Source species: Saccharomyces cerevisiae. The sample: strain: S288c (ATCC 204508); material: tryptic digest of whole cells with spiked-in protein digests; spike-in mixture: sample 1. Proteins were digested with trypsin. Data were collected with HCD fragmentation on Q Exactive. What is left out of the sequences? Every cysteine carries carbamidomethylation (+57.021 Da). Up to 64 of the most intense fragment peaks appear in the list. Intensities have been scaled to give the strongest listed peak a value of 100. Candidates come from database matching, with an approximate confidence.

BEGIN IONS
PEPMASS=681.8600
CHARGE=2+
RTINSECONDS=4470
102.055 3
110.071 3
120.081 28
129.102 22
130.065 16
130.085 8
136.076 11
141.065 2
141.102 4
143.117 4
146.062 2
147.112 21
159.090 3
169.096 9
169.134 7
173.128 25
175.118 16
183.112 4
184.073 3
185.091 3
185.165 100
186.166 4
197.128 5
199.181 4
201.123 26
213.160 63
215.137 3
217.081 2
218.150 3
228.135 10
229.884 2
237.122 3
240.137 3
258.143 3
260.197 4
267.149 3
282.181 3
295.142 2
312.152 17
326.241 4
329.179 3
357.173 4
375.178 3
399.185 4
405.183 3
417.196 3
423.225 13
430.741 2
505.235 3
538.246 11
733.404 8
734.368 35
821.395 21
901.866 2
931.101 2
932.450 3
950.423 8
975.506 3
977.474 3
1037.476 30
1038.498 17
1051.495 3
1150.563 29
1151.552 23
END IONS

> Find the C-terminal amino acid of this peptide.
Lysine, written K.

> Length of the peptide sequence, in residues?
It has 12 residues.

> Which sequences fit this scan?
LVLSESPVDFEK
Estimated probability: 99%

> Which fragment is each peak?
  147.112 y1
  423.225 y3
  538.246 y4
  734.368 y6
  821.395 y7
  1037.476 y9
  1150.563 y10
  213.160 b2
  326.241 b3
  129.102 y1-H2O
  130.085 y1-NH3
  258.143 y2-H2O
  932.450 y8-H2O
  185.165 a2
  169.134 internal PV-CO
  173.128 internal LS-CO
  183.112 internal LS-H2O
  185.091 internal SP
  197.128 internal PV
  201.123 internal LS
  217.081 internal SE
  312.152 internal PVD
  399.185 internal SPVD
  417.196 internal LSES
  102.055 imm(E)
  120.081 imm(F)